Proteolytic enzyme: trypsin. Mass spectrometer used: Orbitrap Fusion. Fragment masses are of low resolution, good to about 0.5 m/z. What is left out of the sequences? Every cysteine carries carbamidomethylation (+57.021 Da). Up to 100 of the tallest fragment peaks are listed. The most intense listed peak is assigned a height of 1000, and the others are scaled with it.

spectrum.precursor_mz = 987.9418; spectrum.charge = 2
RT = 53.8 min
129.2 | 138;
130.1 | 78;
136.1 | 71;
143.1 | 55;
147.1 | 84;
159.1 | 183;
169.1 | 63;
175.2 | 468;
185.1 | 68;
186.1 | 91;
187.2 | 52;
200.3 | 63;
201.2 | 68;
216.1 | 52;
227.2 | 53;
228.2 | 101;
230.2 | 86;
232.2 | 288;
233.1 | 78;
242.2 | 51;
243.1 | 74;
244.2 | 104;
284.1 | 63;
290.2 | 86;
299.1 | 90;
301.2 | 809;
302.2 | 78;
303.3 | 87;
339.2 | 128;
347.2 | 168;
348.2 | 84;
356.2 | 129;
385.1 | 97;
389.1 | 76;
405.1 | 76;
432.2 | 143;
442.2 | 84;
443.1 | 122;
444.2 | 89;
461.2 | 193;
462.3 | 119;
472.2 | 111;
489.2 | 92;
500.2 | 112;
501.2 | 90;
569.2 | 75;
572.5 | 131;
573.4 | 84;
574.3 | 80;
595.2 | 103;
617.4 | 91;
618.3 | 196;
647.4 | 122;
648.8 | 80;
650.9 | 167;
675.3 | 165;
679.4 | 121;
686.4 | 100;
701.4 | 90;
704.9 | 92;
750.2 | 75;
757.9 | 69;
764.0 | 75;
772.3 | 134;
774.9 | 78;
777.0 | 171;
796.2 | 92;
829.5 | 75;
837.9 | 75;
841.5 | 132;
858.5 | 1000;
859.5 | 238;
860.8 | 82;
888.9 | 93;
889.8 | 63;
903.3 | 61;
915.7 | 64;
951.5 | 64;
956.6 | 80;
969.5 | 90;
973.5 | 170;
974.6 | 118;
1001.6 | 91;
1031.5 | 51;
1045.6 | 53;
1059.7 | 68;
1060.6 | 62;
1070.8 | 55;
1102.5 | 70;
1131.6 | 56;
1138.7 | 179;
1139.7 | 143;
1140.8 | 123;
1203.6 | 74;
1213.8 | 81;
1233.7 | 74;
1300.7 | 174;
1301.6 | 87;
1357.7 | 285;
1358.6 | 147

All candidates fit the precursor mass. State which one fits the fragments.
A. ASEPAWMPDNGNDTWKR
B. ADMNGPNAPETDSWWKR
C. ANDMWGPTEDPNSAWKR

Answer: C (ANDMWGPTEDPNSAWKR). Matched b and y ion counts: 7 for A, 10 for B and 19 for C.

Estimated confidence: 99%
Peaks accounted for:
ion	m/z
y1	175.2
y2	303.3
y3	489.2
y5	647.4
y7	858.5
y8	973.5
y9	1102.5
y10	1203.6
y11	1300.7
y11^2	650.9
y12	1357.7
y12^2	679.4
y14^2	837.9
b2	186.1
b3	301.2
b4	432.2
b5	618.3
b6	675.3
b7	772.3
y7-NH3	841.5
b2-NH3	169.1
b3-NH3	284.1
imm W	159.1
y7 13C	859.5
y8 13C	974.6
y11 13C	1301.6
y12 13C	1358.6